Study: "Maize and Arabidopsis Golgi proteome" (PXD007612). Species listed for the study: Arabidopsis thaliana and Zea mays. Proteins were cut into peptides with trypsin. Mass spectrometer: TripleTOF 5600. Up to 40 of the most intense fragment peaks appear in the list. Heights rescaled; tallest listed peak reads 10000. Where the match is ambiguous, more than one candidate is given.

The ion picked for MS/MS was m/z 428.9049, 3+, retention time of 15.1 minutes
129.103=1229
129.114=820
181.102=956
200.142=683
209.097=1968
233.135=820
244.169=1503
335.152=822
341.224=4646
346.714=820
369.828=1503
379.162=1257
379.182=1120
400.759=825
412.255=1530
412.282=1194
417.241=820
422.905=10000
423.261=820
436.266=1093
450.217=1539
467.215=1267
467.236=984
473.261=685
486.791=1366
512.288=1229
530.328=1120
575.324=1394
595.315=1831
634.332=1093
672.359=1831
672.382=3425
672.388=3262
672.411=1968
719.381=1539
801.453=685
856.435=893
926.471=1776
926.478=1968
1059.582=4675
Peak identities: 244.169 is y(2); 341.224 is y(3); 412.255 is y(4); 575.324 is y(5); 672.382 is y(6); 400.759 is y(7)++; 436.266 is y(8)++; 486.791 is y(9)++; 1059.582 is y(10); 129.103 is y(1)-H2O; 209.097 is b(2)-NH3; 467.215 is b(5)-H2O; 595.315 is b(6)-H2O; 856.435 is b(8)-NH3; 926.471 is b(9)-H2O; 512.288 is b(10)-H2O++; 422.905 is precursor-H2O+++; 200.142 is int AK
Call: QPSTAKPYAPPK (0.99)
Modifications: none | Molecular formula: C59H93N15O17 | Calculated mass: 1283.6874 Da | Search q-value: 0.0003 | Stretches of unproven order: Q1-P2, P11-K12